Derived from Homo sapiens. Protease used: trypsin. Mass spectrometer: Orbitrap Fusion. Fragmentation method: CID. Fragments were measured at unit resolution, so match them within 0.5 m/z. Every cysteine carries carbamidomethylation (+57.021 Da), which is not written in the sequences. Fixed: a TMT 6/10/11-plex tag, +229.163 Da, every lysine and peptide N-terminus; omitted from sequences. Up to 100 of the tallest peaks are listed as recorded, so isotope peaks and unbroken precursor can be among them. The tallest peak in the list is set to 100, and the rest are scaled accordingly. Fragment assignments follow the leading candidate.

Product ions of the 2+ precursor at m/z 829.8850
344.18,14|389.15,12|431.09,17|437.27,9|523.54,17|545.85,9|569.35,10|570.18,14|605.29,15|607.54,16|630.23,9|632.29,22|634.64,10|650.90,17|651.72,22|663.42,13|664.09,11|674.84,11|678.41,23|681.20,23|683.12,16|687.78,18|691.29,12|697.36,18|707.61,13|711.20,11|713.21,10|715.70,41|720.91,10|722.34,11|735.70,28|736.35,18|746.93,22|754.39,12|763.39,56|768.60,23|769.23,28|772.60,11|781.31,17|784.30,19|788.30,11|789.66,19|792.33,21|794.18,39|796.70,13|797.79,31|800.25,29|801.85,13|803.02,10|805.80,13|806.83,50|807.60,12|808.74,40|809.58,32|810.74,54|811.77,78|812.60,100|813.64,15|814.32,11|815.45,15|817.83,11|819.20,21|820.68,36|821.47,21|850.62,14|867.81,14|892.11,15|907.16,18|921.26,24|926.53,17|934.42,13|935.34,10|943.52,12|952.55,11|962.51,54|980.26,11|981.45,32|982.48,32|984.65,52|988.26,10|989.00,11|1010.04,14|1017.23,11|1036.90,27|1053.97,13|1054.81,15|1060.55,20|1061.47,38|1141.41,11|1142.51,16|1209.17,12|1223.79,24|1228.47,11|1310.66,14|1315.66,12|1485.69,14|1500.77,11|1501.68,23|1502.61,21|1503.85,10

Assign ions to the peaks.
  523.54 y5
  697.36 y7 +SS
  810.74 y8 +I
  981.45 y11 +GGG
  1228.47 y13 +SC
  1315.66 y14 +S
  344.18 b1 +N
  678.41 b4 +SSC
  962.51 b8
  1223.79 b11 +SSS
  1310.66 b12 +S
  820.68 precursor-H2O++

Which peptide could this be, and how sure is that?
NSSCGGGISSSSSSR
Match confidence: 99%

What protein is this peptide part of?
Oxysterol-binding protein-related protein 11 (OSBPL11, Q9BXB4), residues 31 to 45.

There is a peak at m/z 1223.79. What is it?
m/z 1223.79: b11, the first 11 residues (NSSCGGGISSS), charge 1+.